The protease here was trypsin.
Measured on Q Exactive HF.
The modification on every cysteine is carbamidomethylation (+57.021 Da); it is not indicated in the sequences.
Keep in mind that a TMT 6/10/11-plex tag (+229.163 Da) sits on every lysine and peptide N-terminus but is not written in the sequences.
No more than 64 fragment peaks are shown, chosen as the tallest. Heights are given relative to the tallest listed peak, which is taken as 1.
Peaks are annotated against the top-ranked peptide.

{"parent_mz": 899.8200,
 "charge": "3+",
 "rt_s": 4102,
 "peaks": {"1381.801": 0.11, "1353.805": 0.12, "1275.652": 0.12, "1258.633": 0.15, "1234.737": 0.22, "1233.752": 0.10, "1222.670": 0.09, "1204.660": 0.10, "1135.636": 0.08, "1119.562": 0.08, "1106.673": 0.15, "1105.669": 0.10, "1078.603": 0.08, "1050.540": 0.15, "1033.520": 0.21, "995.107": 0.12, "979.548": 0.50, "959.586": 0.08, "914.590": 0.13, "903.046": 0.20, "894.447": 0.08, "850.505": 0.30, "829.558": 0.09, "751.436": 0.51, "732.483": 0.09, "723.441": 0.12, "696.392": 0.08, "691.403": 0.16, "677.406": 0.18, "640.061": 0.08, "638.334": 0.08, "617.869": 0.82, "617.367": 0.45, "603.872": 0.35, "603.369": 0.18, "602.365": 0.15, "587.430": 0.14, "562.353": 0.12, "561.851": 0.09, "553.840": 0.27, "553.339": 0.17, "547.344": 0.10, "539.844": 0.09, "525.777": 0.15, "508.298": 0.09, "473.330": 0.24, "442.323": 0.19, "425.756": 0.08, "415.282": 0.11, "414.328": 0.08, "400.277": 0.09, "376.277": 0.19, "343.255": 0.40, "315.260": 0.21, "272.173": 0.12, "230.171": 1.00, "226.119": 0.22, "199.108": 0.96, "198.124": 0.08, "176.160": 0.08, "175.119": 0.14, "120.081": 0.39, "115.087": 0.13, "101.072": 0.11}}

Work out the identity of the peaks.
y1 = 175.12 | y2 = 272.17 | y6 = 696.39 | y9 = 1050.54 | y9^2+ = 525.78 | y11 = 1275.65 | y11^2+ = 638.33 | b1 = 343.26 | b2 = 400.28 | b3 = 547.34 | b5 = 751.44 | b6 = 850.51 | b7 = 979.55 | b9 = 1135.64 | b10 = 1222.67 | y4-NH3 = 508.30 | y9-NH3 = 1033.52 | y11-NH3 = 1258.63 | b10-H2O = 1204.66 | a1 = 315.26 | a5 = 723.44 | immonium Q = 101.07 | immonium F = 120.08 | intact tag = 230.17

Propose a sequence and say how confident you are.
- LGFGFVEVGSVTPQPQEGNPRPR	very high, 99%

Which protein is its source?
Dihydroorotate dehydrogenase (quinone), mitochondrial (Dhodh, O35435), residues 110 to 132.

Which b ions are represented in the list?
b1, b2, b3, b5, b6, b7, b9 and b10.

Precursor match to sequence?
The calculated value is m/z 899.8152, and the resulting error is +5.3 ppm.

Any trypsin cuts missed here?
None were missed.